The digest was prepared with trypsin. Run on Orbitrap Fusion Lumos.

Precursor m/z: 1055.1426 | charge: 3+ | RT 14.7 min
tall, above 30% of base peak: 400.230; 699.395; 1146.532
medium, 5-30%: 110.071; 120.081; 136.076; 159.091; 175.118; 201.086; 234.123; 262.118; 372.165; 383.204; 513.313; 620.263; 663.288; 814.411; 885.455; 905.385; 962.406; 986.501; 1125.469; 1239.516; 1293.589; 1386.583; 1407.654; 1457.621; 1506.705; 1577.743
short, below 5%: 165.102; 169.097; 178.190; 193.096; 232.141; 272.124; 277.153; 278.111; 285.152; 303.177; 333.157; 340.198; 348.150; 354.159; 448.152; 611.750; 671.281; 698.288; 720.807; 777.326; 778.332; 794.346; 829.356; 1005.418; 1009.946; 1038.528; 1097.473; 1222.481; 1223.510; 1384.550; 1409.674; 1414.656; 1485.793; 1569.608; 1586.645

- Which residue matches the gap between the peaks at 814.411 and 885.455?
  The observed gap, 71.044, agrees with the residue mass of alanine (A), 71.037.

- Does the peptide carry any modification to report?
  Yes, this peptide has carbamidomethylation on C19.

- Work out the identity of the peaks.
  y1 at 175.12; y2 at 232.14; y3 at 303.18; y4 at 400.23; y5 at 513.31; y6 at 699.40; y7 at 814.41; y8 at 885.46; y9 at 986.50; y10 at 1146.53; y11 at 1293.59; y12 at 1407.65; y13 at 1506.71; y14 at 1577.74; b3 at 372.17; b6 at 663.29; b7 at 777.33; b8 at 905.39; b9 at 962.41; b10 at 1125.47; b11 at 1239.52; b11²⁺ at 620.26; b12 at 1386.58; b13 at 1457.62; b14 at 1586.65; b15²⁺ at 829.36; y4-NH3 at 383.20; b3-H2O at 354.16; b11-NH3 at 1222.48; b11-NH3²⁺ at 611.75; b13-NH3²⁺ at 720.81; a10 at 1097.47; internal-PA at 169.10; internal-AE at 201.09; internal-FN-CO at 234.12; internal-FN at 262.12; internal-AEA at 272.12; internal-YN at 278.11; internal-AVN at 285.15; internal-NFA at 333.16; internal-C(cam)TAD at 448.15; imm. H at 110.07; imm. F at 120.08; imm. Y at 136.08; imm. W at 159.09

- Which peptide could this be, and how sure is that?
  AYHSGFNQGYNFAEAVNFC(cam)TADWLPAGR
Est. probability: 0.99
Not ruled out: nothing close

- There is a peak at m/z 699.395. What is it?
  The ion at m/z 699.395 is y6, corresponding to the last 6 residues (WLPAGR), charge 1+.

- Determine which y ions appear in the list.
  y1, y2, y3, y4, y5, y6, y7, y8, y9, y10, y11, y12, y13 and y14.

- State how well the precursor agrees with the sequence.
  Since the calculated m/z is 1055.1420, the error works out to +0.5 ppm.